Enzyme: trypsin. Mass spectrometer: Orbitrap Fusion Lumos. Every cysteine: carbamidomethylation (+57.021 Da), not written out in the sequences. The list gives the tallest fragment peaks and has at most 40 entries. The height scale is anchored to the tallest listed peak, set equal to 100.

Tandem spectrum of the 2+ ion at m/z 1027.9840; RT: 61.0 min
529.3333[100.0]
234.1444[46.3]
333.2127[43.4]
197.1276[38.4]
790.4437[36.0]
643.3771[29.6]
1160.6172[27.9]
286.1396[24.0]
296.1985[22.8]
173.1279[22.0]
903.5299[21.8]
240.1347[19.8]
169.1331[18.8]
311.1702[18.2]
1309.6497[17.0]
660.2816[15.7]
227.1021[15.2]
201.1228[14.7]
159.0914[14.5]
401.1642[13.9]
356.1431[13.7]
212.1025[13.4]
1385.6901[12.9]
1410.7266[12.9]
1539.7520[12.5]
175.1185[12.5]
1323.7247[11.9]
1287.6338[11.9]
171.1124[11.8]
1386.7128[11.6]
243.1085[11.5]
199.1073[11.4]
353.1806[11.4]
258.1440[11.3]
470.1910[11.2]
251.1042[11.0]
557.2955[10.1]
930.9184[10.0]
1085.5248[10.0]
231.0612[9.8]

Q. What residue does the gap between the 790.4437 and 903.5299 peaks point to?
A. Taking the difference yields 113.0862, in agreement with leucine or isoleucine (L/I), residue mass 113.0841.

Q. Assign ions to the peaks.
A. {"y2 +SK": 234.1444, "y3 +V": 333.2127, "y5 +PV": 529.3333, "y6 +N": 643.3771, "y7 +F": 790.4437, "y8 +I": 903.5299, "y10 +EQ": 1160.6172, "y12 +SY": 1410.7266, "y13 +E": 1539.7520, "b3 +DGI": 286.1396, "b4 +D": 401.1642, "a3": 258.1440, "internal-PV-CO": 169.1331, "internal-GI": 171.1124, "internal-PV": 197.1276, "internal-NP": 212.1025, "internal-DD": 231.0612, "internal-SY": 251.1042, "internal-PVV": 296.1985, "internal-NPV": 311.1702}

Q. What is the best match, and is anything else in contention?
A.
* DGIDDESYEQIFNPVVSK (prob. 99%)